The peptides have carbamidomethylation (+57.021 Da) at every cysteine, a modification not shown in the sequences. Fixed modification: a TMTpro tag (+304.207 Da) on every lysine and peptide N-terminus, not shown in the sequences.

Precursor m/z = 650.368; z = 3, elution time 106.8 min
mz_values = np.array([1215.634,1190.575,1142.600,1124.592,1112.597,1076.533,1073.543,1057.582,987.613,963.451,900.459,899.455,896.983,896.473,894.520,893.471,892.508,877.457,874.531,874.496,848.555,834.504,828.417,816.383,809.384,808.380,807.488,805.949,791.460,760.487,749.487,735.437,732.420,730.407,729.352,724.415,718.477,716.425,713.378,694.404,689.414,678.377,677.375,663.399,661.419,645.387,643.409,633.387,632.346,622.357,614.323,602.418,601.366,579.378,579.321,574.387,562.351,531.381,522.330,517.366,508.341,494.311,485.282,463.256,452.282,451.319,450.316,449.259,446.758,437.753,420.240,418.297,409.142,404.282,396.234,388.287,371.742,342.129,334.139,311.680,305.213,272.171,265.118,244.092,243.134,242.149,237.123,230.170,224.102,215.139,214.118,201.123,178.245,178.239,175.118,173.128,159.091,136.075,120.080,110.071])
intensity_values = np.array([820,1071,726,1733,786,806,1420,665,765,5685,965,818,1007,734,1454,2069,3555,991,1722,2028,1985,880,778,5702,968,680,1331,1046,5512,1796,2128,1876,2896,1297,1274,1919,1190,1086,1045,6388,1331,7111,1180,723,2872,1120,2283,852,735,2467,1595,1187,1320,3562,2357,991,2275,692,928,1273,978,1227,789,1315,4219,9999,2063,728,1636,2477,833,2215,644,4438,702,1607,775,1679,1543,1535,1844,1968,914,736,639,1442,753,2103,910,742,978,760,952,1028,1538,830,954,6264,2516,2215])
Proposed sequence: FPEITYSLDQK
Match confidence: high
Next best: none in contention
Modified residues: only the fixed ones; Intensity explained: 35%; Backbone bonds with an ion: 9 of 10; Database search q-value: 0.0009; Source protein: Arylsulfatase K (ARSK, Q6UWY0); Residues whose order the peaks leave open: P2-E3
Ions assigned:
ion	m/z
y1	451.319
y2	579.378
y3	694.404
y4	807.488
y5	894.520
y6	1057.582
b1	452.282
b3	678.377
b4	791.460
b5	892.508
b7	1142.600
y2-17	562.351
y3-17	677.375
b5-18	874.496
b7-18	1124.592
immonium F	120.080
immonium Y	136.075
cleaved tag	305.213
Probably mixed in: LVGSVNLFSDENVPR, charge 3, m/z 650.69; its peaks: y1 175.118, y2 272.171, y4 485.282, b2 517.366, b3 574.387, y5 614.323, b4 661.419, y6 729.352, b5 760.487, y7 816.383, b6 874.531, y8 963.451, b7 987.613, y9 1076.533, y10 1190.575

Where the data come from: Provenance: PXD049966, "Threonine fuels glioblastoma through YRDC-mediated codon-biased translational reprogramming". The sample was prepared from Homo sapiens. Cell pellets lysed in NP-40 buffer with protease and phosphatase inhibitors; 50 µg protein trypsin-digested, TMTpro labelled, fractionated, and analysed on an Orbitrap Fusion Lumos with MS2 acquisition. Sample conditions: strain: GSC456; material: glioblastoma stem cells; health: glioblastoma; fraction: 04. Digestion: trypsin. Mass spectrometer: Orbitrap Fusion Lumos. Fragmentation method: HCD.